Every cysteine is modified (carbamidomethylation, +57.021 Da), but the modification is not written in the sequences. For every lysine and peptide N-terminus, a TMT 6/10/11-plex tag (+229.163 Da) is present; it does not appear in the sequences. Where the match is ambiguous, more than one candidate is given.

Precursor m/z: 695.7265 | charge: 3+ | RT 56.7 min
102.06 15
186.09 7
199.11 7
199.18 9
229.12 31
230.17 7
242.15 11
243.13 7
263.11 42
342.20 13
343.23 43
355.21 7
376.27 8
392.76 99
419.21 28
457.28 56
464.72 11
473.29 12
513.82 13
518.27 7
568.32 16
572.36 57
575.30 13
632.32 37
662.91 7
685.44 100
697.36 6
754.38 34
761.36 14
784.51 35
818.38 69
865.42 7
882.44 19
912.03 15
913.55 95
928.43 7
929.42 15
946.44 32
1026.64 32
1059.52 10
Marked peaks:
mz,ion
263.11,y_2+ +PM(+15.99)
419.21,y_3+ +R
518.27,y_4+ +V
575.30,y_5+ +G
632.32,y_6+ +G
761.36,y_7+ +E
818.38,y_8+ +G
946.44,y_9+ +Q
1059.52,y_10+ +I
473.29,b_3+ +TAA
572.36,b_4+ +V
685.44,b_5+ +L
784.51,b_6+ +V
913.55,b_7+ +E
1026.64,b_8+ +L
912.03,b_16++
199.11,y_2-CH4SO+
355.21,y_3-CH4SO+
568.32,y_6-CH4SO+
697.36,y_7-CH4SO+
754.38,y_8-CH4SO+
882.44,y_9-CH4SO+
928.43,y_9-H2O+
929.42,y_9-NH3+
464.72,y_9-H2O++
186.09,internal QG
229.12,internal VE
242.15,internal IQ
243.13,internal EL
342.20,internal LVE
102.06,E immonium
230.17,intact tag
Leading candidate: TAAVLVELIQGEGGVRPM(+15.99), probability 99%
Modifications: oxidation on M18 | Molecular formula: C88[13C]4H158N23[15N]O28S | Calculated mass: 2084.1503 Da | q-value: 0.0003 | Protein match: Acetylornithine aminotransferase (argD, A0A6P1ZEB4) | Organism: Oceanidesulfovibrio marinus | Cleavage: one end was not made by the enzyme

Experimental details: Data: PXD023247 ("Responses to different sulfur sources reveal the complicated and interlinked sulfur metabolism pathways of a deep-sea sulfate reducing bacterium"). The sample was sourced from Oceanidesulfovibrio marinus. Conditions of this sample: run type: fraction series; strain: CS1; material: cells. Protease used: trypsin. Precursors were fragmented using HCD; instrument: Q Exactive Plus.